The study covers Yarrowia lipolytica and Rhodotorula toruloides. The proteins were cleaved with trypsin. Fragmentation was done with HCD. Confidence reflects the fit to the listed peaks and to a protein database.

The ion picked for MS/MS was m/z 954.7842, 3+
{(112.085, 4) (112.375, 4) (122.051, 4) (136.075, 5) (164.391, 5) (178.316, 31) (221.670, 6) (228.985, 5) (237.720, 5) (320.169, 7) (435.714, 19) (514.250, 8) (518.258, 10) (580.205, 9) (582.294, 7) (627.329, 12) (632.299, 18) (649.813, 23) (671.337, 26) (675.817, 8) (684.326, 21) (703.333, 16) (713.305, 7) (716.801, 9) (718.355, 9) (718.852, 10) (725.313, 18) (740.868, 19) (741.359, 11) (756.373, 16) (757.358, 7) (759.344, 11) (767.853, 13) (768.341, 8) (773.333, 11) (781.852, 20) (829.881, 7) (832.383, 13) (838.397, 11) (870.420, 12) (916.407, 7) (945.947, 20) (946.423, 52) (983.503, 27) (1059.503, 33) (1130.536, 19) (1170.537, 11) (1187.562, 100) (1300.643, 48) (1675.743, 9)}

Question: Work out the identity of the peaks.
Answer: 518.258 [y5] | 632.299 [y6 +N] | 703.333 [y7 +A] | 832.383 [y8 +E] | 946.423 [y9 +N] | 1059.503 [y10 +I] | 1130.536 [y11 +A] | 1187.562 [y12 +G] | 1300.643 [y13 +I] | 320.169 [b2 +YR] | 514.250 [b4 +GH] | 627.329 [b5 +L] | 756.373 [b6 +E] | 870.420 [b7 +N] | 435.714 [b7 2+] | 983.503 [b8 +I] | 649.813 [b11 2+ +SNN] | 725.313 [b12 2+ +C[Trioxidation]] | 781.852 [b13 2+ +L] | 838.397 [b14 2+ +I] | 1170.537 [y12-NH3] | 716.801 [b12-NH3 2+] | 773.333 [b13-NH3 2+] | 829.881 [b14-NH3 2+] | 112.085 [R-NH3 immonium] | 136.075 [Y immonium]

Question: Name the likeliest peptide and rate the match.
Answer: YRGHLENISNNC[Trioxidation]LIGAINEANGEANK, probability 0.90

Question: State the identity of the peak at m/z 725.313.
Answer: mz=725.313; ion=b12 2+; description=the first 12 residues (YRGHLENISNNC), charge 2+

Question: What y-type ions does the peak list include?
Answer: y5, y6, y7, y8, y9, y10, y11, y12 and y13.

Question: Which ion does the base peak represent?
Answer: Peak m/z 1187.562 -> y12: the last 12 residues (GAINEANGEANK), charge 1+.

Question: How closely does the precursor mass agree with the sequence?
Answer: Calculation gives m/z 954.7860, hence an error of -1.9 ppm.